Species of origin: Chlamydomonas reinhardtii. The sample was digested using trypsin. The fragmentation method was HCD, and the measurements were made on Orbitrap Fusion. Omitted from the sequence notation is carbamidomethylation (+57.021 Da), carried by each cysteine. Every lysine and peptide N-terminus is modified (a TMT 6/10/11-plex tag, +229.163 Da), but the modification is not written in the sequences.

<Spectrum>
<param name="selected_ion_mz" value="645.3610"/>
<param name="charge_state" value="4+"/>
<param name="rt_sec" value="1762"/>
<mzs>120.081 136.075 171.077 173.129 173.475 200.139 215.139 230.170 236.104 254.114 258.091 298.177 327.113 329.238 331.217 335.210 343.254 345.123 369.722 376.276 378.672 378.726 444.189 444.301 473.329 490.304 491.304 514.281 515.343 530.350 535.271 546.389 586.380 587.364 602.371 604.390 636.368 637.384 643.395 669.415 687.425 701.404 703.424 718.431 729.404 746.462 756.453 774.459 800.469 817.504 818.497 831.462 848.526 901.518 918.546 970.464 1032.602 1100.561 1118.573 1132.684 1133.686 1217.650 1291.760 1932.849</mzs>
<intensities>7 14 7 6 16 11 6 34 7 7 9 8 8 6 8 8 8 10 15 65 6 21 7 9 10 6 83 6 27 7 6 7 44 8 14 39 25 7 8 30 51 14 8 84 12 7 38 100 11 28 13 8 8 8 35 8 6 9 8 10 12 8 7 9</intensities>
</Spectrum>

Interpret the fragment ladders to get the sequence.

The precursor at m/z 645.3610 with charge 4+ has a neutral mass of 2577.415 Da.

From a start of water plus a proton (19.018), the y ions read from the C-terminal end:
y1 376.276: +357.258 = K(+229.16)
y2 491.304: +115.028 = D
y3 604.390: +113.086 = L/I
y4 718.431: +114.041 = N
y5 817.504: +99.073 = V
y6 918.546: +101.042 = T
y8 1132.684: +214.138 = a mass that would fit L/I + T
Last y -> MH+ (whole peptide): 1445.74 = an unassigned stretch

The b ladder begins at 1.007 (a proton) and is read from the N-terminus:
b1 331.217: +330.210 = T with the terminal +229.16
b2 444.301: +113.084 = L/I
b3 515.343: +71.042 = A
b4 586.380: +71.037 = A
b5 687.425: +101.045 = T
b6 774.459: +87.034 = S
b ion 1118.573: +344.114 = an unassigned stretch
b ion 1217.650: +99.077 = V

b 1217.650 plus y 1132.684 differs from the neutral mass plus two protons by 229.10 = a mass that would fit Q + T

Sequence with mass gaps: TLAATS{344.114}V{229.10}{214.138}TVNLDK. Leu and Ile weigh the same, so both are written L.

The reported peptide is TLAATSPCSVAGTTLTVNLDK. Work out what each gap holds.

344.114: PC(cam)S, 344.115 by calculation
229.10: AGT, 229.106 by calculation
214.138: TL, 214.132 by calculation
The peptide's calculated mass is 2577.409 Da.

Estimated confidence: 0.99
Identified fragments:
| m/z | ion |
|---|---|
| 774.459 | b6 |
| 718.431 | y4 |
| 491.304 | y2 |
| 376.276 | y1 |
| 687.425 | b5 |
| 586.380 | b4 |
| 604.390 | y3 |
| 756.453 | b6-H2O |
| 918.546 | y6 |
| 230.170 | cleaved tag |
| 669.415 | b5-H2O |
| 817.504 | y5 |
| 515.343 | b3 |
| 701.404 | y4-NH3 |
| 1133.686 | y8 isotope |
| 800.469 | y5-NH3 |
| 1132.684 | y8 |
| 345.123 | int. SPC |
| 444.301 | b2 |
| 258.091 | int. PC |
| 1100.561 | b9-H2O |
| 327.113 | int. SPC-H2O |
| 587.364 | y3-NH3 |
| 1217.650 | b10 |
| 901.518 | y6-NH3 |
| 1118.573 | b9 |
| 331.217 | b1 |
| 444.189 | int. PCSV |
| 746.462 | a6 |
| 215.139 | int. TL |